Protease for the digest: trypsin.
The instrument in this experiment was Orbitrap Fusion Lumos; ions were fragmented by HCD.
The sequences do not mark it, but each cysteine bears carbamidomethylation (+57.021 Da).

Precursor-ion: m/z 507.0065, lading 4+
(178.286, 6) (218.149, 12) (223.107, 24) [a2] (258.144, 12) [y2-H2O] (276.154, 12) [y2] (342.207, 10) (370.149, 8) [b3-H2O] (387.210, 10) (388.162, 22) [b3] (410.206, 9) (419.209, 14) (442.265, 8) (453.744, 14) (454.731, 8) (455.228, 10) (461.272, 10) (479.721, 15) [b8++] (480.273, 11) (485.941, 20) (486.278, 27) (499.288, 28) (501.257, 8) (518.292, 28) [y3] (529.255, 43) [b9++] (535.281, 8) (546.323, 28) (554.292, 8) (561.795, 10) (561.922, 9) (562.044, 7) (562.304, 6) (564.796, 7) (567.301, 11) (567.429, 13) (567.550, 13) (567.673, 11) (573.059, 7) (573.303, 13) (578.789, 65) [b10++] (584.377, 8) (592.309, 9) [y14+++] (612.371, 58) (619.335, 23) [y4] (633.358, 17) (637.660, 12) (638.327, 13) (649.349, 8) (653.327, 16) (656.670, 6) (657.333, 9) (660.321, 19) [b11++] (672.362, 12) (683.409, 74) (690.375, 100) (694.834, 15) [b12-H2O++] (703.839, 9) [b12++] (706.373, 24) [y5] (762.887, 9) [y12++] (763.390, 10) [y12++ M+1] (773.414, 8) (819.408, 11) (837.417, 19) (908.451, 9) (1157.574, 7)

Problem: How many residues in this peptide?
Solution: 16 residues.

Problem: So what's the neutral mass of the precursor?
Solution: 2023.997 Da. Working: subtract the proton mass 1.00728 from the m/z, then multiply by 4.

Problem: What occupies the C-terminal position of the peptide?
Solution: K, lysine.

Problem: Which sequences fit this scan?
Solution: SYHIDADRVVYSTK(gg)EK
Assignment confidence: 0.99
Lower-ranked matches: none found
Likely co-fragmented peptide: KAEIGIAM(ox)GSGTAVAK, 3+, precursor 507.28. Ions: y2 218.15, b4 442.27, b5 499.29, y6 546.32, b6 612.37, y7 633.36, b7 683.41, y8 690.38, y9 837.42, y10 908.45